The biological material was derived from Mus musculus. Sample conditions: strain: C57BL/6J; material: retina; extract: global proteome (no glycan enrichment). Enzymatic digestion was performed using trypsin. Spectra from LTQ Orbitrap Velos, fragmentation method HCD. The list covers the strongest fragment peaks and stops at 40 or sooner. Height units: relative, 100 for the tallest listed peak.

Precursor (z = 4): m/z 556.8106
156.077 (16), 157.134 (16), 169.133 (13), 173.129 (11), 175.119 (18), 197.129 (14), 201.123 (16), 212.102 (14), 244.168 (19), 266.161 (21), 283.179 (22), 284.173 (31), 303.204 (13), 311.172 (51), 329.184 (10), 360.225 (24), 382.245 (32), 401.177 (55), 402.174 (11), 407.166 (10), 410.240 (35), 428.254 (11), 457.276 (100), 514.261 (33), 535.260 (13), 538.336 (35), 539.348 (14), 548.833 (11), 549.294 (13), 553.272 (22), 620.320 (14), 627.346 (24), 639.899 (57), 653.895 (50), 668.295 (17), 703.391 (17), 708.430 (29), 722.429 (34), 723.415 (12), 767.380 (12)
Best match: [Acetyl]-RSDILLSLRPLHIDGPDHK
Assignment confidence: more likely than not
Measured neutral mass: 2223.213 Da
Assignments:
156.077 16 unknown
157.134 16 unknown
169.133 13 unknown
173.129 11 unknown
175.119 18 unknown
197.129 14 unknown
201.123 16 unknown
212.102 14 unknown
244.168 19 unknown
266.161 21 y2-H2O
283.179 22 unknown
284.173 31 y2
303.204 13 unknown
311.172 51 unknown
329.184 10 unknown
360.225 24 unknown
382.245 32 unknown
401.177 55 b3
402.174 11 unknown
407.166 10 GPDH internal
410.240 35 unknown
428.254 11 unknown
457.276 100 unknown
514.261 33 b4
535.260 13 y5-H2O
538.336 35 unknown
539.348 14 unknown
548.833 11 b9++
549.294 13 unknown
553.272 22 y5
620.320 14 unknown
627.346 24 b5
639.899 57 unknown
653.895 50 b11++
668.295 17 y6
703.391 17 unknown
708.430 29 unknown
722.429 34 b12++
723.415 12 unknown
767.380 12 unknown